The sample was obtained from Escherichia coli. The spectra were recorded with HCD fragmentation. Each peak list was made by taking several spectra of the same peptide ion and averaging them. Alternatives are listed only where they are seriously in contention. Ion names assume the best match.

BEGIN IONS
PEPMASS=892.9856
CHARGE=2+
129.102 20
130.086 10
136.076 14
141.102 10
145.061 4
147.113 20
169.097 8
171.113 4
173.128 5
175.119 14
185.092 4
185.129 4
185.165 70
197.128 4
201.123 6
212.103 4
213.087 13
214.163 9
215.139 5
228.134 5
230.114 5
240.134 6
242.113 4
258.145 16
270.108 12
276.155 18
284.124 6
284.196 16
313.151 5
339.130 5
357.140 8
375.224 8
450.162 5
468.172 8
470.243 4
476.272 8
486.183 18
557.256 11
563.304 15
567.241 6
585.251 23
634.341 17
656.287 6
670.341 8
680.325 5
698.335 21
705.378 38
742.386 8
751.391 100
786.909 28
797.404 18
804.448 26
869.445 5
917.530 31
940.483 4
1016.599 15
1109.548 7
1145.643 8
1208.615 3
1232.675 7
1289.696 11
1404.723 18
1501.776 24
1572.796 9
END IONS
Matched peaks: y1 +K at 147.113, y2 +E at 276.155, y3 +V at 375.224, y4 +T at 476.272, y5 +S at 563.304, y6 +A at 634.341, y7 +A at 705.378, y8 +V at 804.448, y9 +L at 917.530, y10 +V at 1016.599, y11 +E at 1145.643, y12 +S at 1232.675, y13 +G at 1289.696, y14 +N(+0.98) at 1404.723, y15 +P at 1501.776, y15 2+ at 751.391, y16 2+ +A at 786.909, b3 +VIA at 284.196, y1-H2O at 129.102, y1-NH3 at 130.086, y2-H2O at 258.145, y15-H2O 2+ at 742.386, a2 at 185.165, AP-CO internal at 141.102, GS internal at 145.061, AP internal at 169.097, VA internal at 171.113, TV-CO internal at 173.128, PN(+0.98)-CO internal at 185.092, IA internal at 185.129, TV internal at 201.123, AAS-H2O internal at 212.103, PN(+0.98) internal at 213.087, AAS internal at 230.114, PN(+0.98)G internal at 270.108, APN(+0.98) internal at 284.124, PN(+0.98)GS internal at 357.140, PN(+0.98)GSE internal at 486.183, PN(+0.98)GSEV internal at 585.251
Match: VIAPN(+0.98)GSEVLVAASTVEK
Match probability: 99%
PTMs: deamidation on N5 | Molecular formula: C78H133N19O28 | Bond coverage: 16 of 17 | Source protein: Large ribosomal subunit protein uL18 (rplR, P0C018) | Position in protein: 39-56 | Organism: Escherichia coli | Order not fixed by the main ion series: V1-I2